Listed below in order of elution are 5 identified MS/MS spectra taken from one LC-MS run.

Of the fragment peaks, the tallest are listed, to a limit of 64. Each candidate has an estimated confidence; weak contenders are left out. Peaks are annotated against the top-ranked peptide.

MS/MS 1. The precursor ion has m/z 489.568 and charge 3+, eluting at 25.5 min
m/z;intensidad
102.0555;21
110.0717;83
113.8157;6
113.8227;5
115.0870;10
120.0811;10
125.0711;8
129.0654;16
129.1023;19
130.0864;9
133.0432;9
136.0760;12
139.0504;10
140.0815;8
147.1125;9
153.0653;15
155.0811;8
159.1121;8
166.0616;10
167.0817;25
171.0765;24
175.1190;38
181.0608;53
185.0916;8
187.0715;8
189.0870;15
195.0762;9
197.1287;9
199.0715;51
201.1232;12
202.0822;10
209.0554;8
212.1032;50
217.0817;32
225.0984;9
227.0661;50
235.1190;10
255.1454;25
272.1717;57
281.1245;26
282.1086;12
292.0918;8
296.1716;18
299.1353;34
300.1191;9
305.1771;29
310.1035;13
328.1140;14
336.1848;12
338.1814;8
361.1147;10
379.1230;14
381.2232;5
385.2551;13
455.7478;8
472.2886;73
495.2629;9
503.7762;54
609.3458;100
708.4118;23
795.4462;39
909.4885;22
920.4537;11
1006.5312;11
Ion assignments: 175.1190 y1 +R, 272.1717 y2 +P, 385.2551 y3 +I, 472.2886 y4 +S, 609.3458 y5 +H, 305.1771 y5^2, 708.4118 y6 +V, 795.4462 y7 +S, 909.4885 y8 +N, 503.7762 y9^2 +P, 255.1454 y2-NH3, 296.1716 y5-H2O^2, 495.2629 y9-NH3^2, 227.0661 b2-H2O, 328.1140 b3-H2O, 102.0555 a1, 217.0817 a2, 201.1232 internal-SI, 202.0822 internal-NS, 212.1032 internal-PN, 225.0984 internal-HS, 281.1245 internal-PNS-H2O, 299.1353 internal-PNS, 338.1814 internal-HSI, 110.0717 imm H
Possible sequences:
- EDTDPNSVHSIPR, confident, 99%

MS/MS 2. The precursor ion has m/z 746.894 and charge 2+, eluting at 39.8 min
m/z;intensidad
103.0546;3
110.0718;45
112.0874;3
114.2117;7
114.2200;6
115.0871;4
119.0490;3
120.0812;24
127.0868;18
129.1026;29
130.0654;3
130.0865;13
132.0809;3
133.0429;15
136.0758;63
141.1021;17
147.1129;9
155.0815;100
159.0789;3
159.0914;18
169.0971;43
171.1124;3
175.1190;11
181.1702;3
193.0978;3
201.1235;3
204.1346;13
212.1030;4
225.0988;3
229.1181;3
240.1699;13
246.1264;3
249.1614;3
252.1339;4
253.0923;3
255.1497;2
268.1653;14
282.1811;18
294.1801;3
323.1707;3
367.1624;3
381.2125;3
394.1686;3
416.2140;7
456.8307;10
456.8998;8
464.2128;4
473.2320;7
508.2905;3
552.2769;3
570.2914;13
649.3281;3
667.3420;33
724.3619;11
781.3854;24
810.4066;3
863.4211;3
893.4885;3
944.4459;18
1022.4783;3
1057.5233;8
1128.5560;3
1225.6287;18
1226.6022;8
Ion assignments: 147.1129 y1 +K, 204.1346 y2 +G, 416.2140 y4 +PD, 473.2320 y5 +G, 570.2914 y6 +P, 667.3420 y7 +P, 724.3619 y8 +G, 781.3854 y9 +G, 944.4459 y10 +Y, 1057.5233 y11 +L, 1128.5560 y12 +A, 1225.6287 y13 +P, 155.0815 b2 +PG, 268.1653 b3 +I, 129.1026 y1-H2O, 130.0865 y1-NH3, 552.2769 y6-H2O, 649.3281 y7-H2O, 464.2128 y10-NH3^2, 127.0868 a2, 240.1699 a3, 141.1021 internal-PA-CO, 169.0971 internal-PA, 171.1124 internal-GI, 212.1030 internal-GGP, 252.1339 internal-GPP, 282.1811 internal-IPA, 367.1624 internal-PGPD, 136.0758 imm Y
Possible sequences:
- PGIPALYGGPPGPDGK, confident, 99%

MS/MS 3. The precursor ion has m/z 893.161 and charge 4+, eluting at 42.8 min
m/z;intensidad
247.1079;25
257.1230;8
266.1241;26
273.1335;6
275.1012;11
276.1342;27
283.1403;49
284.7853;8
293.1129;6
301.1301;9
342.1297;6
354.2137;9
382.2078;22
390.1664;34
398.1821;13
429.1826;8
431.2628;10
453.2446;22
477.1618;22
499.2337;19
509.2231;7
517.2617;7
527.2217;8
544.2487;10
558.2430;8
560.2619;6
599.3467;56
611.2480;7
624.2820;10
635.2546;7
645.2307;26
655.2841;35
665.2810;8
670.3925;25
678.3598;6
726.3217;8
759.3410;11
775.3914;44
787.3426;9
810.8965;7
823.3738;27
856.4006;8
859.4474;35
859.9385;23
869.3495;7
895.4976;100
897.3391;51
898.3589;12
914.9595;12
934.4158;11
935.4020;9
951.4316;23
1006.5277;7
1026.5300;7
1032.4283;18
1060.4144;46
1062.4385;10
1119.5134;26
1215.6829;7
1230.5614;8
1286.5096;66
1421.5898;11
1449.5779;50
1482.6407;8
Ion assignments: 431.2628 y4, 599.3467 y6 +PA, 670.3925 y7 +A, 895.4976 y9 +PQ, 775.3914 y14^2, 517.2617 y14^3, 810.8965 y15^2 +A, 859.4474 y16^2 +P, 275.1012 b2 +[Gln->pyro-Glu]-QY, 477.1618 b4 +DS, 897.3391 b7 +WPH, 1060.4144 b8 +Y, 1286.5096 b10 +PE, 1449.5779 b11 +Y, 1006.5277 y10-NH3, 914.9595 y17-NH3^2, 645.2307 b5-H2O, 635.2546 b10-NH3^2, 247.1079 a2, 257.1230 internal-QQ, 266.1241 internal-HQ, 273.1335 internal-HY-CO, 276.1342 internal-FQ, 283.1403 internal-PAN, 293.1129 internal-EY, 301.1301 internal-HY, 382.2078 internal-PANV, 390.1664 internal-YPE, 398.1821 internal-PHY, 453.2446 internal-PANVA, 527.2217 internal-HYPE, 655.2841 internal-PEYHQ, 787.3426 internal-PHYPEY
Possible sequences:
- [Gln->pyro-Glu]-QYDSWPHYPEYFQQPAPEYHQPQAPANVAK, fairly confident, 90%

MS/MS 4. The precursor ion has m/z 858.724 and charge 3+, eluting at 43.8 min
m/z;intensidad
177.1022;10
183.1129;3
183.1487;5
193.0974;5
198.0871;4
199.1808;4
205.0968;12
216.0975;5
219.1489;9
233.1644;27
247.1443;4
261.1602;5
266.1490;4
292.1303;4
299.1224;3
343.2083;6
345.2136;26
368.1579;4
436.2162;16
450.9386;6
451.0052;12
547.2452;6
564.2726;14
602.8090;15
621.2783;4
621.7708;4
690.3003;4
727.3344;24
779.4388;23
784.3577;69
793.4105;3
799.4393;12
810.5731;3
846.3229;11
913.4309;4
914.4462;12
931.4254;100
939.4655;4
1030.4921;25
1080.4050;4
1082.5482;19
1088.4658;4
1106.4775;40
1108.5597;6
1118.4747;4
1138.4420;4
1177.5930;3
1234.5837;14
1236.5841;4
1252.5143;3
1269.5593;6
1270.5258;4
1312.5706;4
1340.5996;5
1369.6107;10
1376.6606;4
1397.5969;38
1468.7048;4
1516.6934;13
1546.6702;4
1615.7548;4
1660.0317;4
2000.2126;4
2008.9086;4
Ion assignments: 436.2162 y4, 564.2726 y5 +Q, 727.3344 y6 +Y, 784.3577 y7 +G, 931.4254 y8 +F, 1030.4921 y9 +V, 1234.5837 y11 +GF, 1468.7048 y13 +YA, 261.1602 b2 +FI, 1106.4775 b9, 1397.5969 b12 +YAG, 547.2452 y5-NH3, 1088.4658 b9-H2O, 1252.5143 b10-NH3, 690.3003 b12-H2O^2, 233.1644 a2, 1369.6107 a12, 177.1022 internal-GF-CO, 198.0871 internal-NT-H2O, 205.0968 internal-GF, 216.0975 internal-NT, 219.1489 internal-FV-CO, 247.1443 internal-FV, 292.1303 internal-YQ, 368.1579 internal-FGY
Possible sequences:
- FINTERDDDYAGFVFGYQSSSR, confident, 99%

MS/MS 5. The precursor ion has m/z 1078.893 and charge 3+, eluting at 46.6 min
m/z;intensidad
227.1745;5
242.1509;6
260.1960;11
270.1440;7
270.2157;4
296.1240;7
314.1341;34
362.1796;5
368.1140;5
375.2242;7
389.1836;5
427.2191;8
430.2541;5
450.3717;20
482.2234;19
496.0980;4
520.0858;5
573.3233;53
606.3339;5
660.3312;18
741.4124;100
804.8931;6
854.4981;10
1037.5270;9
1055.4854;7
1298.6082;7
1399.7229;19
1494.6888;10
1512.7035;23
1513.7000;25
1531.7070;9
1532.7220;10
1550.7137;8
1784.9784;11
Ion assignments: 260.1960 y2 +LK, 375.2242 y3 +D, 573.3233 y5 +PT, 741.4124 y7 +PA, 854.4981 y8 +I, 1037.5270 b10, 1512.7035 b14, 270.1440 b3-H2O, 1494.6888 b14-H2O, 227.1745 internal-LI, 296.1240 internal-PTD-H2O, 314.1341 internal-PTD, 427.2191 internal-PTDL, 482.2234 internal-PAPTD, 1513.7000 b14 isotope
Possible sequences:
- TVSVVALHDDMESQPLIGTQSTAIPAPTDLK, fairly confident, 90%

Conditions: The sample under study is from Homo sapiens. Experimental condition: health: Merkel cell carcinoma; material: extracellular vesicles (exosomes) from cell culture; strain: MCC13. How were the ions fragmented? By HCD.